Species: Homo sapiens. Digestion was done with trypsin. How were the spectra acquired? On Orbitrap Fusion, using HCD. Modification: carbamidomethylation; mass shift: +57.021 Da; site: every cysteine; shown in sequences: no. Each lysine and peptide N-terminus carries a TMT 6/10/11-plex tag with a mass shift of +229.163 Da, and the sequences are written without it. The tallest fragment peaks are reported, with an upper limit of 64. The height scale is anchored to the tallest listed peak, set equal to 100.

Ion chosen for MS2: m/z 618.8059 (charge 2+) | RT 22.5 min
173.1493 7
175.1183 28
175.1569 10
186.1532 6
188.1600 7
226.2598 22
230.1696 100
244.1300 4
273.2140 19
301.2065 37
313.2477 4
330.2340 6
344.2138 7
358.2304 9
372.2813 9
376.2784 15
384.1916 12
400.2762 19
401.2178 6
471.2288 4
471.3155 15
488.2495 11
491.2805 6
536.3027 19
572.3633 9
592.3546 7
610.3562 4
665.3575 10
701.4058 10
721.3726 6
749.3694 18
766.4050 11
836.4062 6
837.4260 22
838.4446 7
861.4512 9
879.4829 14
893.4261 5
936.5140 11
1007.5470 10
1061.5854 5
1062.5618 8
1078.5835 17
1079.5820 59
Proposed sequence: NFEESPER - 95%
Modifications: only the fixed ones | Formula: C50[13C]4H82N13[15N]O19 | Calculated monoisotopic mass: 1235.5985 Da | Explained intensity: 32% | Source protein: Protein lin-54 homolog (LIN54, Q6MZP7) | Taxon: Homo sapiens | Measured neutral mass: 1235.597 Da | Order not shown by the fragments: P6-E7
Marked peaks: y1 = 175.1183, intact tag = 230.1696, b1 = 344.2138, y3-NH3 = 384.1916, y3 = 401.2178, y4-NH3 = 471.2288, y4 = 488.2495, b2 = 491.2805, a4 = 721.3726, b4 = 749.3694, b5 = 836.4062